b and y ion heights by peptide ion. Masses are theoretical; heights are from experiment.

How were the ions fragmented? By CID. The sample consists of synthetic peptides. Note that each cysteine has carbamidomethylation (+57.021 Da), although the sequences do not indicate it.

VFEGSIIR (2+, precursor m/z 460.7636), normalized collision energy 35
> 175.12  4 <y_1>
> 247.14  40 <b_2>
> 288.20  5 <y_2>
> 376.19  13 <b_3>
> 401.29  4 <y_3>
> 411.23  9 <y_7 2+>
> 433.21  4 <b_4>
> 488.32  5 <y_4>
> 520.24  1 <b_5>
> 545.34  33 <y_5>
> 633.32  1 <b_6>
> 674.38  100 <y_6>
> 746.41  2 <b_7>
> 821.45  6 <y_7>

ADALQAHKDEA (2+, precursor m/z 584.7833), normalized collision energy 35
> 187.07  2 <b_2>
> 219.10  1 <y_2>
> 258.11  13 <b_3>
> 300.14  2 <y_5 2+>
> 334.12  3 <y_3>
> 371.19  8 <b_4>
> 399.69  4 <y_7 2+>
> 456.23  12 <y_8 2+>
> 462.22  23 <y_4>
> 475.74  22 <b_9 2+>
> 491.75  100 <y_9 2+>
> 499.25  6 <b_5>
> 540.26  87 <b_10 2+>
> 549.26  29 <y_10 2+>
> 570.29  7 <b_6>
> 599.28  19 <y_5>
> 670.32  29 <y_6>
> 707.35  15 <b_7>
> 798.37  17 <y_7>
> 835.44  12 <b_8>
> 911.46  4 <y_8>
> 950.47  9 <b_9>
> 982.50  2 <y_9>

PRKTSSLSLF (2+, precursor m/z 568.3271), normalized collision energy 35
> 254.16  3 <b_2>
> 279.17  4 <y_2>
> 382.26  2 <b_3>
> 385.73  7 <b_7 2+>
> 429.25  11 <b_8 2+>
> 441.75  1 <y_8 2+>
> 483.30  2 <b_4>
> 485.79  100 <b_9 2+>
> 657.37  2 <b_6>
> 770.45  15 <b_7>
> 857.48  5 <b_8>
> 970.57  3 <b_9>